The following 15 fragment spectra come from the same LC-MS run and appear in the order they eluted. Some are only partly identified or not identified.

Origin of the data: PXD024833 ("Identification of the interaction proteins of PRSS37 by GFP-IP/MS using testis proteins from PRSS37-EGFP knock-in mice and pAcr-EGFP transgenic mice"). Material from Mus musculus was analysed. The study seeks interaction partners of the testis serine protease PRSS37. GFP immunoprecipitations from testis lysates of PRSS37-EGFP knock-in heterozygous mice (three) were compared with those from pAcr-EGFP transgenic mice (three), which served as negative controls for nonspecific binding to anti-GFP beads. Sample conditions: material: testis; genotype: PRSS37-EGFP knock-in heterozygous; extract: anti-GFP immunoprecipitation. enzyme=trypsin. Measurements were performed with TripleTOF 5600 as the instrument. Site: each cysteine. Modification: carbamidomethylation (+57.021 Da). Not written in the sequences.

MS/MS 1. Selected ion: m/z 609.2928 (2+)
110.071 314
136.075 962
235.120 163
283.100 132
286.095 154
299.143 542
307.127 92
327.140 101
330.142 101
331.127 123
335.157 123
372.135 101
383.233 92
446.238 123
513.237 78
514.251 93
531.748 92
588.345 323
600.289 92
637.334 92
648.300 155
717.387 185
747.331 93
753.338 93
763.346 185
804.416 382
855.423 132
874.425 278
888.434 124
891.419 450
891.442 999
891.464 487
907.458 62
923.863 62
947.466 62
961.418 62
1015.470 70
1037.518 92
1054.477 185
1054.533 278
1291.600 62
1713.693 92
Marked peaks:
y5: 588.345
y6 +E: 717.387
y7 +S: 804.416
y8 +S: 891.442
y8(2+): 446.238
y9 +Y: 1054.533
b2 +YY: 327.140
y3-17: 383.233
y8-17: 874.425
a2: 299.143
prec-18(2+): 600.289
imm(Y): 136.075
Best hit: YYSSESTRPK
Reliability: 99%
Mods: none
Calculated mass: 1216.5724 Da
Explained intensity: 51%
Bond coverage: 5 of 9
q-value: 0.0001
Protein match: Structural maintenance of chromosomes protein 6 (Smc6, Q924W5)
Observed mass: 1216.571 Da
Order not shown by the fragments: S6-K10

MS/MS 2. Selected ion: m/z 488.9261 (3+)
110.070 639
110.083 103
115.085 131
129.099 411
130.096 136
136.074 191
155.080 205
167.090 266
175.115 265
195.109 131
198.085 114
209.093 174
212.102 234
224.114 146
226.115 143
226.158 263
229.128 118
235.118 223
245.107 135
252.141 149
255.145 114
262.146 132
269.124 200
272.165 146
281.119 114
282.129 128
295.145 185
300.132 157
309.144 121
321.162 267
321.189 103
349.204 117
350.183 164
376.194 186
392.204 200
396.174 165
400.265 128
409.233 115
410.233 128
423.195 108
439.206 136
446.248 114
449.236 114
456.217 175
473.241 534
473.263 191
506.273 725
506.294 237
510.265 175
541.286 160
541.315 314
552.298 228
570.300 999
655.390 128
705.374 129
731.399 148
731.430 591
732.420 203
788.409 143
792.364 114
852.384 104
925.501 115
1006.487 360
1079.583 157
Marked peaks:
y3 +NSR: 376.194
y4 +P: 473.241
y5 +P: 570.300
b6: 541.315
y4-17: 456.217
y5-18: 552.298
b4-17: 410.233
Best hit: KLQGGGPQEPPNSR
Reliability: 90%
Mods: none
Calculated mass: 1463.7481 Da
Explained intensity: 19%
Bond coverage: 4 of 13
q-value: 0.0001
Protein match: Kinesin light chain (Klc2, Q91YS4)
Observed mass: 1463.756 Da
Order not shown by the fragments: K1-G6, P7-E9, N12-R14

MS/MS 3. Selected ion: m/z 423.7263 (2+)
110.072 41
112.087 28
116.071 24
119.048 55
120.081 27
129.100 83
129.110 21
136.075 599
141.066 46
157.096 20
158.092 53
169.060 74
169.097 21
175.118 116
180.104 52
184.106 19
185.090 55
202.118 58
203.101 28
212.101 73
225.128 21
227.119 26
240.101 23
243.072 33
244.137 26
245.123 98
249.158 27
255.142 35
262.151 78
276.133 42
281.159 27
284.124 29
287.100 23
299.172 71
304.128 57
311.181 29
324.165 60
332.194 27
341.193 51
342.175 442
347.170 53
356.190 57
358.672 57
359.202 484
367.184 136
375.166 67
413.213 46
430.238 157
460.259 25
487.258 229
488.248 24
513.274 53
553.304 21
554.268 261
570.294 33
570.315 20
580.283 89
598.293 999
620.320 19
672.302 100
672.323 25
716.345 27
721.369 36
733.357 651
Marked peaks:
y1 +R: 175.118
b3 +RTT: 359.202
b4 +E: 488.248
b6 +SP: 672.323
y1-17: 158.092
y2-17: 255.142
b3-18: 341.193
b3-17: 342.175
imm(R-17): 112.087
Best hit: RTTESPR
Reliability: 35%
Alternatives: RTTEPSR (prob. 5%)
Two adjacent residues could be the other way round.
Observed mass: 845.438 Da

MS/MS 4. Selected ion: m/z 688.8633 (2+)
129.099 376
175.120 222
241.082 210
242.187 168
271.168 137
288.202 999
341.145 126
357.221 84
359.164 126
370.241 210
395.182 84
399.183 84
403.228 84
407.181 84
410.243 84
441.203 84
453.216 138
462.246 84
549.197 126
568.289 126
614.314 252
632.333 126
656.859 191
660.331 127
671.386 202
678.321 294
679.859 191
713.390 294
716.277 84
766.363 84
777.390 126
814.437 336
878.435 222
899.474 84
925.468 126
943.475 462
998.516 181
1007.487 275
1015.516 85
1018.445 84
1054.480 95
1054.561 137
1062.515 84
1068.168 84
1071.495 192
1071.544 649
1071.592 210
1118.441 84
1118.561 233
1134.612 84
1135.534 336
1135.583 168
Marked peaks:
y1 +R: 175.120
y2 +I: 288.202
y3 +D: 403.228
y5 +QM(+15.99): 678.321
y6 +V: 777.390
y7 +T: 878.435
y8 +E: 1007.487
y9 +Q: 1135.534
b2 +LK: 242.187
b3 +Q: 370.241
y6-64: 713.390
y7-64: 814.437
y8-64: 943.475
y9-64: 1071.544
b9-18: 1071.495
prec-64(2+): 656.859
prec-18(2+): 679.859
Best hit: LKQETVQM(+15.99)DIR
Reliability: 99%
Mods: oxidation on M8
Calculated mass: 1375.7130 Da
Explained intensity: 53%
Bond coverage: 8 of 10
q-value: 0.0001
Protein match: Intraflagellar transport protein 57 homolog (Ift57, Q8BXG3)
Observed mass: 1375.712 Da
Order not shown by the fragments: L1-K2, Q7-M8

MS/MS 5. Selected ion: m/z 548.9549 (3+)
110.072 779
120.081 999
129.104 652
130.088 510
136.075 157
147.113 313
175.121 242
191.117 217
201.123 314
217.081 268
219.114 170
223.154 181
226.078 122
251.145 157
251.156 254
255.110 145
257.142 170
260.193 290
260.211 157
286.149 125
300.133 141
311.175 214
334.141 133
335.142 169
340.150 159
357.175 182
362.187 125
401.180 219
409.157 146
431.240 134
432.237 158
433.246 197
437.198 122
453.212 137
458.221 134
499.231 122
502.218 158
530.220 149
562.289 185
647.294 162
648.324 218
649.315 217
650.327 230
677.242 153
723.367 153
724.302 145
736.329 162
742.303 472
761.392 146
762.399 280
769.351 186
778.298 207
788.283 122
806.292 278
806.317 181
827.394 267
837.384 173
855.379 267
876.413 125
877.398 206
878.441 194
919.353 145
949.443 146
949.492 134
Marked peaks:
y1 +K: 147.113
y2 +I: 260.193
b5: 650.327
b7(2+) +HQ: 458.221
y1-18: 129.104
y1-17: 130.088
internal-LQD: 357.175
internal-M(+15.99)NF: 409.157
imm(H): 110.072
imm(F): 120.081
Best hit: KLM(+15.99)NFHQNLQDIK
Reliability: 90%
Mods: oxidation on M3
Calculated mass: 1643.8454 Da
Explained intensity: 30%
Bond coverage: 4 of 12
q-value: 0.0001
Protein match: Intraflagellar transport protein 56 (Ift56, Q8BS45)
Observed mass: 1643.843 Da
Order not shown by the fragments: K1-F5, H6-Q7, N8-D11

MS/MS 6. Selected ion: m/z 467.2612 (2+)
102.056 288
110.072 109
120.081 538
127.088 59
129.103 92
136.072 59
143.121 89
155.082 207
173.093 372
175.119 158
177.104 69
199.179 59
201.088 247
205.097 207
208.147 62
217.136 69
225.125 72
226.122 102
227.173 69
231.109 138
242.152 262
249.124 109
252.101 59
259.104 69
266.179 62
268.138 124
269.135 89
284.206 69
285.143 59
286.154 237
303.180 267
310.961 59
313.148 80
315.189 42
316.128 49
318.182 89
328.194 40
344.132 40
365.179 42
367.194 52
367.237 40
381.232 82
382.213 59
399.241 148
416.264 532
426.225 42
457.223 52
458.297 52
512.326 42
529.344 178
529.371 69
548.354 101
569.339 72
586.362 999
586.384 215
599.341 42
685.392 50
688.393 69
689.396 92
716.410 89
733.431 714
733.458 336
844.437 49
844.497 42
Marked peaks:
y1 +R: 175.119
y2 +Q: 303.180
y3 +L: 416.264
y4 +L: 529.344
y5 +G: 586.362
y6 +F: 733.431
b2 +AE: 201.088
y2-17: 286.154
y3-17: 399.241
y4-17: 512.326
y5-17: 569.339
y6-17: 716.410
a2: 173.093
internal-FG-28: 177.104
internal-FG: 205.097
internal-LQ: 242.152
internal-FGL: 318.182
imm(E): 102.056
imm(F): 120.081
Best hit: AEFGLLQR
Reliability: 99%
Mods: none
Calculated mass: 932.5080 Da
Explained intensity: 60%
Bond coverage: 6 of 7
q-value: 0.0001
Protein match: Intraflagellar transport protein 81 homolog (Ift81, O35594)
Observed mass: 932.508 Da
Order not shown by the fragments: A1-E2

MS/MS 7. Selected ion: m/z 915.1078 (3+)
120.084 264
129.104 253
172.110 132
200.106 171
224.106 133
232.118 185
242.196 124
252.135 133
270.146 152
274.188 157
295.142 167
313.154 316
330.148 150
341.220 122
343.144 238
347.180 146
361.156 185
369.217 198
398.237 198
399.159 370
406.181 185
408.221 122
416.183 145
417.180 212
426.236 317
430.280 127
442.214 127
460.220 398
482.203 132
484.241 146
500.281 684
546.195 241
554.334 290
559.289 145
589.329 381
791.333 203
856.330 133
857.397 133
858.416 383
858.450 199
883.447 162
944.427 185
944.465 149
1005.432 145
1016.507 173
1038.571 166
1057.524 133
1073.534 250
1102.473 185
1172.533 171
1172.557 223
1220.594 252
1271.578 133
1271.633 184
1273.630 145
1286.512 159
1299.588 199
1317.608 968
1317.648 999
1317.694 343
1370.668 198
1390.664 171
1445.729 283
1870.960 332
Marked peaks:
y5: 589.329
y8 +PGD: 858.416
y10 +GT: 1016.507
y11 +G: 1073.534
y12 +F: 1220.594
y13 +P: 1317.648
y14 +K: 1445.729
y19: 1870.960
b2 +QA: 200.106
y25-17(2+): 1299.588
b3-17: 330.148
b4-17: 417.180
b7-17: 856.330
a2: 172.110
internal-PGSA: 313.154
internal-PGSAL: 426.236
internal-PFGGT: 460.220
internal-PGSALK: 554.334
imm(F): 120.084
Best hit: QAFSM(+15.99)YEPGSALKPFGGTPGDELATR
Reliability: 90%
Mods: oxidation on M5
Calculated mass: 2742.2959 Da
Explained intensity: 38%
Bond coverage: 9 of 25
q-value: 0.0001
Protein match: ARF GTPase-activating protein GIT1 (Git1, Q68FF6)
Observed mass: 2742.302 Da
Order not shown by the fragments: Q1-A2, F3-E7, P8-L12, G17-T18, P19-D21, E22-R26

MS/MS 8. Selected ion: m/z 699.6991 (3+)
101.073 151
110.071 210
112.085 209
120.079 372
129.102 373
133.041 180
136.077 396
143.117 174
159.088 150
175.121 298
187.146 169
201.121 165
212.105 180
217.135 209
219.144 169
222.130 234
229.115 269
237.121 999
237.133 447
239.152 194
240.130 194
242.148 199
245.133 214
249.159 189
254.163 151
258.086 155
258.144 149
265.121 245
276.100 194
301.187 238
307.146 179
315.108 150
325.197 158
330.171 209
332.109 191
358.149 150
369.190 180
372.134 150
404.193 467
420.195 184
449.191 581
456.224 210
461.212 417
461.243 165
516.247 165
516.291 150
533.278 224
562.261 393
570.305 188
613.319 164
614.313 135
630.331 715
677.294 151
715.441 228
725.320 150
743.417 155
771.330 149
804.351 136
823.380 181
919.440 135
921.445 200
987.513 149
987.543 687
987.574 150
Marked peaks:
y1 +R: 175.121
y4 +PNF: 533.278
y5 +P: 630.331
y6 +L: 743.417
y8 +PF: 987.543
b2 +TY: 265.121
y4-17: 516.247
y5-17: 613.319
b4-18: 461.243
a2: 237.121
internal-M(+15.99)QK: 404.193
internal-PPNF: 456.224
imm(R-17): 112.085
imm(F): 120.079
imm(Y): 136.077
Best hit: TYTLDLM(+15.99)QKPFLPPNFR
Reliability: 90%
Mods: oxidation on M7
Calculated mass: 2096.0765 Da
Explained intensity: 35%
Bond coverage: 6 of 16
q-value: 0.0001
Protein match: Disintegrin and metalloproteinase domain-containing protein 2 (Adam2, Q60718)
Observed mass: 2096.075 Da
Order not shown by the fragments: T1-Y2, T3-K9, P10-F11, P14-F16

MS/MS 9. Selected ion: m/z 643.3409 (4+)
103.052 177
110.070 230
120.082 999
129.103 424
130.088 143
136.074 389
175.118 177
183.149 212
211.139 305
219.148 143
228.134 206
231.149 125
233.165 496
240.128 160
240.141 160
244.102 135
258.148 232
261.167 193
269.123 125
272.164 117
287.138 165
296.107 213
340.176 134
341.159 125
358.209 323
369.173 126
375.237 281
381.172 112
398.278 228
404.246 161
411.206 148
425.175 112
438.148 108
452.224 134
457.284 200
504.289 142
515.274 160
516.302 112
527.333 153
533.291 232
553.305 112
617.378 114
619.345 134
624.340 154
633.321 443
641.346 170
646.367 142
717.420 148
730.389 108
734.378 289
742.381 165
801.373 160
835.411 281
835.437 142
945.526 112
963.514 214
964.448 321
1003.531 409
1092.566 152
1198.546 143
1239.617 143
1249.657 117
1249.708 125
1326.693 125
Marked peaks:
y3 +KEK: 404.246
y4 +E: 533.291
y5 +L: 646.367
y6 +A: 717.420
y9 +SQA: 1003.531
y11 +FV: 1249.657
b4: 398.278
b6 +EN: 641.346
b7 +C: 801.373
b8 +Y: 964.448
y1-17: 130.088
y2-18: 258.148
y4-18: 515.274
b6-17: 624.340
internal-FPI: 358.209
imm(F): 120.082
imm(Y): 136.074
Best hit: KLGVENCYFPIFVSQAALEKEK
Reliability: 90%
Mods: only the fixed ones
Calculated mass: 2569.3250 Da
Explained intensity: 35%
Bond coverage: 10 of 21
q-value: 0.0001
Protein match: Bifunctional glutamate/proline--tRNA ligase (Eprs1, Q8CGC7)
Observed mass: 2569.334 Da
Order not shown by the fragments: K1-V4, E5-N6, F9-I11, F12-V13, S14-A16, K20-K22

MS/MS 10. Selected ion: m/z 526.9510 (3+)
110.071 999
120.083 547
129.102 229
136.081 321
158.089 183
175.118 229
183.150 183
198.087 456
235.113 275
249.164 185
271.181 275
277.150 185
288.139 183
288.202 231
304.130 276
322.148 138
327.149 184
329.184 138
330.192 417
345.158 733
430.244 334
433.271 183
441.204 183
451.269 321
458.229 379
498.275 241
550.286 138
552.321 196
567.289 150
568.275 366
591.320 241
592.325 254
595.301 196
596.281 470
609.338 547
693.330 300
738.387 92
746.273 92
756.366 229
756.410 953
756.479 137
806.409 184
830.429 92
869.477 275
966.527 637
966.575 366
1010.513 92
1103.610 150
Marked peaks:
y1 +R: 175.118
y2 +L: 288.202
y3 +Y: 451.269
y4 +T: 552.321
y5 +G: 609.338
y6 +F: 756.410
y7 +L: 869.477
y8 +P: 966.527
y9 +H: 1103.610
y1-17: 158.089
y2-17: 271.181
y5-18: 591.320
y6-18: 738.387
b2-18: 198.087
b3-18: 345.158
b5-18: 595.301
b5-17: 596.281
b6-17: 693.330
b7-17: 806.409
b9-17: 1010.513
imm(H): 110.071
imm(F): 120.083
Best hit: QSFLHPLFGTYLR
Reliability: 99%
Mods: none
Calculated mass: 1577.8354 Da
Explained intensity: 59%
Bond coverage: 9 of 12
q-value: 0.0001
Observed mass: 1577.831 Da
Order not shown by the fragments: Q1-L4

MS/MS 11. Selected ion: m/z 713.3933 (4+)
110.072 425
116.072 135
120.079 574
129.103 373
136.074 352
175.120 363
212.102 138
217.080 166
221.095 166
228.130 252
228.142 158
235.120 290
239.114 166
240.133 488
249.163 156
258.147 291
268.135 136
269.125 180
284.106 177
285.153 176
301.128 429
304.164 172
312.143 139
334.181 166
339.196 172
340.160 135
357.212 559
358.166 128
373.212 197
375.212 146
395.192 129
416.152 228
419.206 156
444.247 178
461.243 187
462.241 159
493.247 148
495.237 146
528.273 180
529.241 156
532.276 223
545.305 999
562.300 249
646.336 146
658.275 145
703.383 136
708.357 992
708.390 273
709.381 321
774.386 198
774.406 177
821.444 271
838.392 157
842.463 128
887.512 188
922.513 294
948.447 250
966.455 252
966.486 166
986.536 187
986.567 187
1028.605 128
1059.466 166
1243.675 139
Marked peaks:
y1 +R: 175.120
y2 +E: 304.164
y5 +GLA: 545.305
y6 +Y: 708.357
y7 +L: 821.444
y8 +T: 922.513
b2 +EK: 258.147
b3 +V: 357.212
b11: 1243.675
y3-17: 358.166
y5-17: 528.273
b2-18: 240.133
internal-PSPH: 419.206
internal-PSPHLN: 646.336
imm(H): 110.072
imm(Y): 136.074
Best hit: EKVPSPHLNQLVILTSGDTLYGLAER
Reliability: 90%
Mods: none
Calculated mass: 2849.5287 Da
Explained intensity: 39%
Bond coverage: 9 of 25
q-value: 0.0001
Protein match: Syndetin (Vps50, Q8CI71)
Observed mass: 2849.544 Da
Order not shown by the fragments: E1-K2, P4-L11, V12-D18, G22-A24

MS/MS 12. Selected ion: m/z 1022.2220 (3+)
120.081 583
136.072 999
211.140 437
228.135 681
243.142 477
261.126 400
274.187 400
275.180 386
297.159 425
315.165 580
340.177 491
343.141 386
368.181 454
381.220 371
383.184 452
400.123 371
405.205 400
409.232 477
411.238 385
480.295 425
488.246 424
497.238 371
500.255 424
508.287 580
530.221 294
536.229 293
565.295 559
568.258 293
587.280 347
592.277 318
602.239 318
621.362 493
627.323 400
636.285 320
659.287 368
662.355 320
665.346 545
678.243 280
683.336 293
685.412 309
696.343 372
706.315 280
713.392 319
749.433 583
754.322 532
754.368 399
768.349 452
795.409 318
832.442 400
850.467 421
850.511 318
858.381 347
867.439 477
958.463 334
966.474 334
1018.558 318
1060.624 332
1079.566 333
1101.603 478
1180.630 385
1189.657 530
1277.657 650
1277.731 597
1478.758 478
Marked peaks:
y6: 754.322
y8 +VI: 966.474
y9 +I: 1079.566
y10 +T: 1180.630
y11 +P: 1277.657
y13 +NS: 1478.758
b5: 508.287
b6 +L: 621.362
b7 +Q: 749.433
b8 +T: 850.467
b10 +PI: 1060.624
b11 +E: 1189.657
Best hit: ALSHVLQTPIEVVQANSPTIVIGEEYTR
Reliability: 90%
Mods: none
Calculated mass: 3063.6241 Da
Explained intensity: 21%
Bond coverage: 12 of 27
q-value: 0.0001
Protein match: OTU domain-containing protein 6A (Otud6a, Q6IE21)
Observed mass: 3063.644 Da
Order not shown by the fragments: A1-V5, P9-I10, V12-A15, N16-S17, V21-I22, G23-R28

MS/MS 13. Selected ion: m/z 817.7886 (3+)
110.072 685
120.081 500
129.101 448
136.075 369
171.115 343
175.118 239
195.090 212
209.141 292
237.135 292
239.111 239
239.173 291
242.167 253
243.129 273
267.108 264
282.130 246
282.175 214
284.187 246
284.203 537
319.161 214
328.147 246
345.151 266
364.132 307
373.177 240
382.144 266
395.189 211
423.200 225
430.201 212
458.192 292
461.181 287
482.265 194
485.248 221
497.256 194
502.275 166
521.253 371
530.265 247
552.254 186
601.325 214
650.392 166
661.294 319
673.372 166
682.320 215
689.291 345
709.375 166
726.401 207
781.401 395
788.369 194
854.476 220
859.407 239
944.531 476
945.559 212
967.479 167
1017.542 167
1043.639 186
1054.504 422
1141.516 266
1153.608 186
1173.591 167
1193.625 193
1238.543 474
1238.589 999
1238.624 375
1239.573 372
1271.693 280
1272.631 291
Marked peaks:
y9: 944.531
b2 +HE: 267.108
b6: 689.291
b6(2+): 345.151
b7 +V: 788.369
b8 +A: 859.407
b8(2+): 430.201
b10(2+) +LS: 530.265
b12 +LV: 1271.693
y1-18: 129.101
b3-18: 364.132
b10-18(2+): 521.253
a2: 239.111
internal-DLGH: 423.200
imm(H): 110.072
Best hit: HEDLGHVALSLVHVGTLGIEQVK
Reliability: 90%
Mods: none
Calculated mass: 2450.3282 Da
Explained intensity: 26%
Bond coverage: 7 of 22
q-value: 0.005
Observed mass: 2450.344 Da
Order not shown by the fragments: H1-E2, D3-H6, L9-S10, L11-V12, H13-V14, G15-K23

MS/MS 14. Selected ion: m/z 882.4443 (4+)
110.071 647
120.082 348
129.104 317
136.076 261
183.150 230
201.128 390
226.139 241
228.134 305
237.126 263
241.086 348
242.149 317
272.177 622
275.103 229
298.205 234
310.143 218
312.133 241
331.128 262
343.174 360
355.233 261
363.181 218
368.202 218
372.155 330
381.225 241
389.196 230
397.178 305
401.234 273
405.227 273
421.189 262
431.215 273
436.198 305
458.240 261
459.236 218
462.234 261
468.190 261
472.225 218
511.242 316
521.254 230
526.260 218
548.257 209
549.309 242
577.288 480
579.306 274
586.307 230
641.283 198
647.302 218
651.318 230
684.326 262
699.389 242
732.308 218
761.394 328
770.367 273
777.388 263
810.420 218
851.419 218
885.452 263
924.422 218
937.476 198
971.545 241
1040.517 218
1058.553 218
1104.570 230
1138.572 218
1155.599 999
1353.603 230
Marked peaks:
y2 +PR: 272.177
y4 +GE: 458.240
y9: 971.545
y10 +S: 1058.553
y11 +P: 1155.599
y16(2+): 851.419
y11-17: 1138.572
internal-SQD: 331.128
imm(H): 110.071
imm(F): 120.082
Best hit: ALLQM(+15.99)VFDESHQILALSESQDPSSALNKGEPR
Reliability: 60%
Observed mass: 3525.748 Da

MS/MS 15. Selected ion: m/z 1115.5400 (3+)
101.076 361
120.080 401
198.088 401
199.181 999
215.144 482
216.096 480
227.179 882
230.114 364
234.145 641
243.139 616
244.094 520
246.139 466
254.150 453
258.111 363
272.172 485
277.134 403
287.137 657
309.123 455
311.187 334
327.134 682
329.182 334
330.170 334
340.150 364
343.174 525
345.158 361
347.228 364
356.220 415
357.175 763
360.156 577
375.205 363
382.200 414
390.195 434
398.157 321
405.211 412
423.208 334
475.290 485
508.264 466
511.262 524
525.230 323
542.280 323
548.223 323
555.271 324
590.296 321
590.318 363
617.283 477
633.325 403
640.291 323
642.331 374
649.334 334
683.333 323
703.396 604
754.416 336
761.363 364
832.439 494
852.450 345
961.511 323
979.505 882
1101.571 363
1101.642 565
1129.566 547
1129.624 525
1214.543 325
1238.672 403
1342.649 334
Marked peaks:
y2 +SK: 234.145
y3 +L: 347.228
y4 +Q: 475.290
y5 +D: 590.318
y6 +I: 703.396
y7 +E: 832.439
y8 +F: 979.505
b2 +LL: 227.179
b3 +E: 356.220
y8-18: 961.511
a2: 199.181
internal-SQA: 287.137
internal-QLS: 329.182
internal-ACL: 345.158
internal-LQD: 357.175
internal-KFE: 405.211
imm(F): 120.080
Best hit: LLESQACLQDSYDNLQEVMKFEIDQLSK
Reliability: 90%
Mods: only the fixed ones
Calculated mass: 3343.5952 Da
Explained intensity: 33%
Bond coverage: 9 of 27
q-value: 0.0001
Protein match: Kinesin-like protein KIF15 (Kif15, Q6P9L6)
Observed mass: 3343.598 Da
Order not shown by the fragments: S4-K20, S27-K28